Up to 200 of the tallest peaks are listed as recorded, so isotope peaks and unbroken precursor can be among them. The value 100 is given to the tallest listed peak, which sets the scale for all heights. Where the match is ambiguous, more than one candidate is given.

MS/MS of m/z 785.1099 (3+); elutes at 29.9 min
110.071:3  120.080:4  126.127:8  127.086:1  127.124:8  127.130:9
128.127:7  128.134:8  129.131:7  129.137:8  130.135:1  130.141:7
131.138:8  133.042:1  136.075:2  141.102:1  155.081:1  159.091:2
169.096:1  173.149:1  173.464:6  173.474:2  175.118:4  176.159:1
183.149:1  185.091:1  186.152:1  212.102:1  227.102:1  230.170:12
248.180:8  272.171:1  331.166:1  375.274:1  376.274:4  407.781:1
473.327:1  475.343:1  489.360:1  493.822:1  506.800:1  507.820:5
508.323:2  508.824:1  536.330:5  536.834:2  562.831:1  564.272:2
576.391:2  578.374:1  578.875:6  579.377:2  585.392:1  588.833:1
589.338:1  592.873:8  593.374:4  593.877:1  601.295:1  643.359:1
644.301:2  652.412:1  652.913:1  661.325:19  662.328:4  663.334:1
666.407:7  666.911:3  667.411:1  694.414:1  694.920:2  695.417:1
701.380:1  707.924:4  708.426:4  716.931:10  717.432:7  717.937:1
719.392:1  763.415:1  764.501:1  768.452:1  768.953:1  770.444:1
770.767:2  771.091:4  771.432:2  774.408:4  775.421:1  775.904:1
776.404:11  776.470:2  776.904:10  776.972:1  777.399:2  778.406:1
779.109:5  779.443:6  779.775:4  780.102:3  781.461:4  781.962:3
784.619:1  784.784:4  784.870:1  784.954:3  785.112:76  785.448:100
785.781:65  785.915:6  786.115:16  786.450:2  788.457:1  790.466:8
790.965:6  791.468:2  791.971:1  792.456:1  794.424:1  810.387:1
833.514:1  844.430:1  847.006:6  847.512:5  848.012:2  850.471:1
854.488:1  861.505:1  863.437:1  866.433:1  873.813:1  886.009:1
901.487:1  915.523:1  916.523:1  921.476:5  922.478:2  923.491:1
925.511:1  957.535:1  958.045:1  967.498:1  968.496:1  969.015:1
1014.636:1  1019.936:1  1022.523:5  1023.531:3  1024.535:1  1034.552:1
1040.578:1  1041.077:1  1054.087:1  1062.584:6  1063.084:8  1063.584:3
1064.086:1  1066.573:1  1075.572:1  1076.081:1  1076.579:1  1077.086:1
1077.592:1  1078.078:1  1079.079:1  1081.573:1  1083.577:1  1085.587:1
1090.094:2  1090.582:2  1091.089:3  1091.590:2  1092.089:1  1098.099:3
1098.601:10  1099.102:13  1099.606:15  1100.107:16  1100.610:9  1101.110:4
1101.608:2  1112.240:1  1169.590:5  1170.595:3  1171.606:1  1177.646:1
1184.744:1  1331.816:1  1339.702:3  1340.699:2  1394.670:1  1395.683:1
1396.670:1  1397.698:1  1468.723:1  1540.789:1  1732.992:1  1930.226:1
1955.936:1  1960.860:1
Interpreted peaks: 175.118 -> y1 +R | 564.272 -> y5 | 661.325 -> y6 +P | 331.166 -> y6++ | 774.408 -> y7 +L | 921.476 -> y8 +F | 1022.523 -> y9 +T | 1169.590 -> y10 +F | 1339.702 -> y12 +GI | 1014.636 -> b5 | 507.820 -> b5++ | 536.330 -> b6++ +G | 1184.744 -> b7 +I | 592.873 -> b7++ | 1331.816 -> b8 +F | 666.407 -> b8++ | 716.931 -> b9++ +T | 790.466 -> b10++ +F | 847.006 -> b11++ +L | 644.301 -> y6-NH3 | 969.015 -> y15-NH3++ | 707.924 -> b9-H2O++ | 781.461 -> b10-H2O++ | 779.109 -> parent-H2O+++ | 785.112 -> parent+++ | 185.091 -> int(PS) | 120.080 -> immonium F | 230.170 -> tag ion | 126.127 -> tag reporter | 127.124 -> tag reporter | 127.130 -> tag reporter | 128.127 -> tag reporter | 128.134 -> tag reporter | 129.131 -> tag reporter | 129.137 -> tag reporter | 130.135 -> tag reporter | 130.141 -> tag reporter | 131.138 -> tag reporter | 508.323 -> b5++ 13C | 508.824 -> b5++ 13C2 | 536.834 -> b6++ 13C | 593.374 -> b7++ 13C | 593.877 -> b7++ 13C2 | 662.328 -> y6 13C | 663.334 -> y6 13C2 | 666.911 -> b8++ 13C | 667.411 -> b8++ 13C2 | 708.426 -> b9-H2O++ 13C | 717.432 -> b9++ 13C | 717.937 -> b9++ 13C2 | 779.443 -> parent-H2O+++ 13C | 779.775 -> parent-H2O+++ 13C2 | 780.102 -> parent-H2O+++ 13C3 | 781.962 -> b10-H2O++ 13C | 785.448 -> parent+++ 13C | 785.781 -> parent+++ 13C2 | 786.115 -> parent+++ 13C3 | 790.965 -> b10++ 13C | 791.468 -> b10++ 13C2 | 791.971 -> b10++ 13C3 | 847.512 -> b11++ 13C | 848.012 -> b11++ 13C2 | 922.478 -> y8 13C | 1023.531 -> y9 13C | 1024.535 -> y9 13C2 | 1170.595 -> y10 13C | 1171.606 -> y10 13C2 | 1340.699 -> y12 13C
Sequences that fit:
- [TMT6plex]-GLK[TMT6plex]AE[Carbamidomethyl]GIFTFLPSSQSR - 70%
Precursor neutral mass: 2352.308 Da

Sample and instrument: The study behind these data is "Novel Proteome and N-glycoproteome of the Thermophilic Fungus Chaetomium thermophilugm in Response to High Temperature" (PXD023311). Source organism: Thermochaetoides thermophila. Recorded for this sample: strain: CGMCC 3.17990; material: mycelium; medium: CCM medium; time: 3 days growth; temperature: 30, 50 and 55 °C mixed in one TMT set; fraction: 15. Cleavage enzyme: trypsin. Spectra were acquired by HCD fragmentation; the instrument was Q Exactive Plus.